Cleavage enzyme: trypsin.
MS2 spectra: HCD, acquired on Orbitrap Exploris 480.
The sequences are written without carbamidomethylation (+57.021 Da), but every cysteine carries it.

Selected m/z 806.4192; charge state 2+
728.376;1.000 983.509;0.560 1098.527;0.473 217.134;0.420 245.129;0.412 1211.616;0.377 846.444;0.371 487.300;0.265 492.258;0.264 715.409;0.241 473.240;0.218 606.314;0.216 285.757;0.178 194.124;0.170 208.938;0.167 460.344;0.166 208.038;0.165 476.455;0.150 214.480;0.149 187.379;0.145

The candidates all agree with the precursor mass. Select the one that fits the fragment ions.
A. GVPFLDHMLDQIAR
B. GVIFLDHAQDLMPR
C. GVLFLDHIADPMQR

Answer A: GVPFLDHMLDQIAR.

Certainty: confident, 99%
Explained peaks:
- int PF-28, 217.134
- int PF, 245.129
- int PFLD, 473.240
- y4, 487.300
- y8^2, 492.258
- y10^2, 606.314
- y6, 715.409
- y12^2, 728.376
- y7, 846.444
- y8, 983.509
- y9, 1098.527
- y10, 1211.616